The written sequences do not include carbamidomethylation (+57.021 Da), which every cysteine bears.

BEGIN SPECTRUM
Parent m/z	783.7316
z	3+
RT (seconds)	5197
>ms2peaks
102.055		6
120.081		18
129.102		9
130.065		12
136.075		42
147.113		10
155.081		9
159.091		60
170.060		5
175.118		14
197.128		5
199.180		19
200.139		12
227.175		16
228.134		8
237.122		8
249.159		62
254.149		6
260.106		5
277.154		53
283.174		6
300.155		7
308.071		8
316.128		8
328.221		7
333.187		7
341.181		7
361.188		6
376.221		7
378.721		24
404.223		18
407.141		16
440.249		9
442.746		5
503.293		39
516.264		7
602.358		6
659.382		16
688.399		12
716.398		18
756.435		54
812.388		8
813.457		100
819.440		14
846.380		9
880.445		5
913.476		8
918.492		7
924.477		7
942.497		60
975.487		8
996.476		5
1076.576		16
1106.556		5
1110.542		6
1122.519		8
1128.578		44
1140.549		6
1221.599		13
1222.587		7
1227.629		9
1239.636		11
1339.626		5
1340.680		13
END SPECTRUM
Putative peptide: YIVSGPVVCM[Oxidation]VWEGPGVVASAR
Estimated confidence: very high
Modified residues: oxidation on M10
Molecular formula: C105H165N27O30S2
Theoretical neutral mass: 2348.1657 Da
Mass error: +3.1 ppm
Bonds covered: 15 of 21
From protein: Nucleoside diphosphate kinase (Mp_5g03780, A0AAF6BEN1)
Position in protein: 154-175
Species: Marchantia polymorpha
Order not fixed by the main ion series: Y1-I2, S4-V7, V8-C9, S20-A21
Labelled peaks: 102.055: immonium E, 136.075: immonium Y, 155.081: internal-GP, 159.091: immonium W, 175.118: y1, 197.128: internal-PV, 249.159: a2, 254.149: internal-GPV, 260.106: internal-VC, 277.154: b2, 308.071: internal-CM[Oxidation], 316.128: internal-WE, 333.187: y3, 341.181: internal-VSGP, 376.221: b3, 378.721: y8++, 404.223: y4, 407.141: internal-VCM[Oxidation], 503.293: y5, 602.358: y6, 659.382: y7, 688.399: a7, 716.398: b7, 756.435: y8, 813.457: y9, 924.477: y10-H2O, 942.497: y10, 975.487: b9, 1122.519: b10, 1128.578: y11, 1221.599: b11

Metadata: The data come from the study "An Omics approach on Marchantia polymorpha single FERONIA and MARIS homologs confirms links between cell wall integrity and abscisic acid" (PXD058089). Sample source (organism): Marchantia polymorpha. Conditions of this sample: run type: fraction series; material: thallus with rhizoids; pooled conditions: Tak-1, Tak-2, Mpfer-1, Mpmri-1; extract: strong cation exchange fractionation; fraction: SCX fraction 7. Digestion of the proteins employed trypsin. The instrument was Q Exactive Plus, and the fragmentation method was HCD.